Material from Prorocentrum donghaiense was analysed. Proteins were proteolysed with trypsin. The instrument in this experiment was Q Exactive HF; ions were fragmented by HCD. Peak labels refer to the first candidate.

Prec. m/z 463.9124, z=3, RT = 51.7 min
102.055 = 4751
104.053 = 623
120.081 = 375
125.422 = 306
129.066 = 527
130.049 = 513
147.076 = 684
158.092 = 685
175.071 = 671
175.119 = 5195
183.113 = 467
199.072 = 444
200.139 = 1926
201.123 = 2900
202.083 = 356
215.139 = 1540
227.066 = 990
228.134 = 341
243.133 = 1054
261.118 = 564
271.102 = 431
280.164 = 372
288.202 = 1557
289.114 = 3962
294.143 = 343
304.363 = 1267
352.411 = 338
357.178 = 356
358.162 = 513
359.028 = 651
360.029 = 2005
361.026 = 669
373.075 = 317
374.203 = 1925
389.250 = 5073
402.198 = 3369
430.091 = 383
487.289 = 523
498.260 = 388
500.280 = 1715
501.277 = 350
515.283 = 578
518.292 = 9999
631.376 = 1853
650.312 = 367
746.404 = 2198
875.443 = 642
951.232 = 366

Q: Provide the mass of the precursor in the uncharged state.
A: 1388.715 Da. Working: subtract the proton mass 1.00728 from the m/z, then multiply by 3.

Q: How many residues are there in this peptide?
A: 12 residues.

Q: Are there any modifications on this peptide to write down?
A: Negative.

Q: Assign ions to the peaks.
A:
175.119  y1 +R
288.202  y2 +L
389.250  y3 +T
518.292  y4 +E
631.376  y5 +I
746.404  y6 +D
875.443  y7 +E
175.071  b2 +SS
289.114  b3 +N
402.198  b4 +I
515.283  b5 +L
158.092  y1-NH3
500.280  y4-H2O
271.102  b3-H2O
498.260  b5-NH3
147.076  a2
261.118  a3
374.203  a4
487.289  a5
200.139  int. NI-CO
202.083  int. SN
215.139  int. TL
228.134  int. NI
243.133  int. LE
358.162  int. LED
102.055  imm E

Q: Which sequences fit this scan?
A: SSNILEDIETLR, 99%

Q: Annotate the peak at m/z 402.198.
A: It is b4 at m/z 402.198: the first 4 residues (SSNI), charge 1+.

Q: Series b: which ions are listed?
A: b2, b3, b4 and b5.

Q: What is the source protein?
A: Coatomer subunit delta (PCOR1329_LOCUS25487, A0ABN9S0V0, Prorocentrum cordatum), residues 72 to 83.

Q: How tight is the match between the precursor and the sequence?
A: Theory gives m/z 463.9122; the error is then +0.5 ppm.